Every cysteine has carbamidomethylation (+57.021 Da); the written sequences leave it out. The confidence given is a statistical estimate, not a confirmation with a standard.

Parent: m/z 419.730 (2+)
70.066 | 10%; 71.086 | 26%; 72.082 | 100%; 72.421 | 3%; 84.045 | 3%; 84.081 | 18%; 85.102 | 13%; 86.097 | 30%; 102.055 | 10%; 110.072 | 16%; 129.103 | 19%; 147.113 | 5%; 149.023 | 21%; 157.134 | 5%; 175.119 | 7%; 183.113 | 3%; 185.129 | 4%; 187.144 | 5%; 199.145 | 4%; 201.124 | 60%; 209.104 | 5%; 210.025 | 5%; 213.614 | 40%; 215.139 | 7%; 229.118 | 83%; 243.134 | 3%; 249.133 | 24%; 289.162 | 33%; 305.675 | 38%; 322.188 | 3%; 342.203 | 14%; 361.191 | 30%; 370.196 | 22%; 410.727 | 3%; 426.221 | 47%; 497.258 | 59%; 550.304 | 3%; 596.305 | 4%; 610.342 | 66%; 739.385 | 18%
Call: VELAHGGR 0.70; or VEIAHGGR 0.25
Peaks accounted for, taking the likeliest candidate: 175.119 = y1, 289.162 = y3, 426.221 = y4, 213.614 = y4^2+, 497.258 = y5, 249.133 = y5^2+, 610.342 = y6, 305.675 = y6^2+, 739.385 = y7, 370.196 = y7^2+, 229.118 = b2, 342.203 = b3, 550.304 = b5, 361.191 = y7-18^2+, 201.124 = a2, 410.727 = precursor-18^2+, 157.134 = int(LA-28), 185.129 = int(LA), 209.104 = int(AH), 215.139 = int(EL-28), 243.134 = int(EL), 322.188 = int(LAH), 72.082 = immonium V, 84.045 = immonium E-18, 86.097 = immonium L/I, 102.055 = immonium E, 110.072 = immonium H

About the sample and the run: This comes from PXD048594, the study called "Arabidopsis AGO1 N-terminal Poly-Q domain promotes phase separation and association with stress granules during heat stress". The sample was prepared from Arabidopsis thaliana. Sample details: material: seedlings, GFP immunoprecipitate. Proteolytic enzyme: trypsin. The measurements were made on Q Exactive Plus.